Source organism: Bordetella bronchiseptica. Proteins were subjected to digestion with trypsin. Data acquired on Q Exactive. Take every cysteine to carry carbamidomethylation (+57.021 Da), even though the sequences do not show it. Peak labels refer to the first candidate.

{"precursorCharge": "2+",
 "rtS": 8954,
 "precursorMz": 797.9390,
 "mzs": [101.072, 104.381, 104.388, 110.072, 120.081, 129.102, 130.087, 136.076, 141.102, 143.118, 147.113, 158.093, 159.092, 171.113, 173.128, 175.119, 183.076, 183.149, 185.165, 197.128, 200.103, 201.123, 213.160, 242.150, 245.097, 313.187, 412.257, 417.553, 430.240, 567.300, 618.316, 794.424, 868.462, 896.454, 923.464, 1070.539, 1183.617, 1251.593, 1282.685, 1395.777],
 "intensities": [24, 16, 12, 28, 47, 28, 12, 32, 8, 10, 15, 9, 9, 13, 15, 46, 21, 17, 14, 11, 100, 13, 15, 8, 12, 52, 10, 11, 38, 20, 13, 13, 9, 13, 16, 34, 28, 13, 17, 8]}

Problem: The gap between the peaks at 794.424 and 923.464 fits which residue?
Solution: The residue mass of glutamate (E) is 129.043, which matches the gap of 129.040.

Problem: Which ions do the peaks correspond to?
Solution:
m/z 175.119: y1
m/z 430.240: y4
m/z 567.300: y5
m/z 794.424: y7
m/z 923.464: y8
m/z 1070.539: y9
m/z 1183.617: y10
m/z 1282.685: y11
m/z 1395.777: y12
m/z 200.103: b2
m/z 313.187: b3
m/z 412.257: b4
m/z 158.093: y1-17
m/z 183.076: b2-17
m/z 185.165: int. IV-28
m/z 213.160: int. IV
m/z 242.150: int. QI
m/z 101.072: Imm-Q
m/z 110.072: Imm-H
m/z 120.081: Imm-F

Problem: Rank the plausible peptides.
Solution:
1. AQIVLFENIHPSAR (99%)